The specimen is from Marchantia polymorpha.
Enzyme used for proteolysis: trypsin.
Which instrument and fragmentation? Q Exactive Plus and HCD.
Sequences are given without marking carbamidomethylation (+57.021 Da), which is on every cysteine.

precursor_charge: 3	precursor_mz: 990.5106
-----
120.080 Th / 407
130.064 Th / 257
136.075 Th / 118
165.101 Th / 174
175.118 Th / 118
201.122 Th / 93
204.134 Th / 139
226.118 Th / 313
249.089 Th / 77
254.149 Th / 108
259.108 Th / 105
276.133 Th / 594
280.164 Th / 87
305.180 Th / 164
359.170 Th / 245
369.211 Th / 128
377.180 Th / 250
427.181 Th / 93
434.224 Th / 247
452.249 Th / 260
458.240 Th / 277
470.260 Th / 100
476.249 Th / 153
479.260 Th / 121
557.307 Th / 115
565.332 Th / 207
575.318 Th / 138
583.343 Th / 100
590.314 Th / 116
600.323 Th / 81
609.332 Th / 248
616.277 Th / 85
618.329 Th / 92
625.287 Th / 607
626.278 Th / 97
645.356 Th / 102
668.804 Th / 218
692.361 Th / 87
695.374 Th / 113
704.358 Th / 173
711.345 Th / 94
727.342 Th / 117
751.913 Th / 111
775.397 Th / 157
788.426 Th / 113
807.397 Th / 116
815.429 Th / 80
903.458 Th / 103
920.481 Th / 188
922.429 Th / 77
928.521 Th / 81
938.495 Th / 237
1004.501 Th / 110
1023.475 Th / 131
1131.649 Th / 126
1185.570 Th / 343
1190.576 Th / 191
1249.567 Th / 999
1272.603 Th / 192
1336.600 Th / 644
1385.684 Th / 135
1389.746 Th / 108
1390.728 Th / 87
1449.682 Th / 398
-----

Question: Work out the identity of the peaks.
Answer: {"immonium F": 120.08, "immonium Y": 136.08, "internal TV": 201.12, "y2": 204.13, "internal TM[+15.9949]": 249.09, "b2-NH3": 259.11, "b2": 276.13, "y3": 305.18, "b3-H2O": 359.17, "internal PTVA": 369.21, "b3": 377.18, "y4": 434.22, "b4-H2O": 458.24, "internal PTVAT": 470.26, "b4": 476.25, "b5-H2O": 557.31, "b5": 575.32, "internal PTVATI": 583.34, "y6": 590.31, "y12-H2O(2+)": 616.28, "y12(2+)": 625.29, "y13(2+)": 668.80, "y7": 704.36, "y8": 775.40, "b7-H2O": 807.40, "b8-H2O": 920.48, "y9": 922.43, "b8": 938.50, "y10": 1023.48, "y12-CH4SO": 1185.57, "y12": 1249.57, "y13-CH4SO": 1272.60, "y13": 1336.60, "y14-CH4SO": 1385.68, "b13-H2O": 1389.75, "b13-NH3": 1390.73, "y14": 1449.68}

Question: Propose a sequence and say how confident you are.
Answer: FQTVVSYLPTVATILSPETM[+15.9949]ANGVETGK, probability 99%

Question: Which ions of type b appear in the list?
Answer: b2, b3, b4, b5 and b8.